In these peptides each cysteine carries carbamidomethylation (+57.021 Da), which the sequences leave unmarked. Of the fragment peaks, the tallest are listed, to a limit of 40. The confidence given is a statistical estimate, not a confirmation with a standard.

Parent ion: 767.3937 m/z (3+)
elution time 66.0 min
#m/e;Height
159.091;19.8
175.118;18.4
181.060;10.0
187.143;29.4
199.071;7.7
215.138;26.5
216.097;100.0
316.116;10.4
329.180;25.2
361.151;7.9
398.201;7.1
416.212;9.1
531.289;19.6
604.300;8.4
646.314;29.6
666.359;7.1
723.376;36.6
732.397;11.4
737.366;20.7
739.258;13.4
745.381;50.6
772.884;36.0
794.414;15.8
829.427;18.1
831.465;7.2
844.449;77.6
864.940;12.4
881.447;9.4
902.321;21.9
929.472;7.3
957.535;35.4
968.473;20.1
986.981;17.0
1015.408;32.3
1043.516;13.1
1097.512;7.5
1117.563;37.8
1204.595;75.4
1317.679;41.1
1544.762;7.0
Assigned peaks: 772.884 (y14++), 187.143 (a2), 215.138 (b2), 737.366 (y13++), 175.118 (y1), 829.427 (y15++), 986.981 (y18++), 1043.516 (y19++), 864.940 (y16++), 732.397 (y6), 604.300 (y5), 929.472 (y17++), 831.465 (y7), 1544.762 (y14)
Sequence: TLIDEAIAGNDQDLVKTEAQR (high)
Modifications: none | Theoretical neutral mass: 2299.1656 Da | Mass error: -2.7 ppm | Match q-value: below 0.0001 | Organism: Nasonia vitripennis | Neutral mass: 2299.159 Da | Order not shown by the fragments: T1-L2, G9-L14, T17-Q20
Likely co-fragmented peptide: SQLSCIVVDNIER (2+, m/z 766.89): 216.097 (b2), 329.180 (b3), 416.212 (b4), 531.289 (y4), 646.314 (y5), 745.381 (y6), 844.449 (y7), 957.535 (y8), 1117.563 (y9), 1204.595 (y10), 1317.679 (y11)

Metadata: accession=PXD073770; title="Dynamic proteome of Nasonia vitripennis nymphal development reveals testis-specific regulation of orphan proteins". organism=Nasonia vitripennis. The peptides result from digestion with trypsin. Instrument | Q Exactive HF.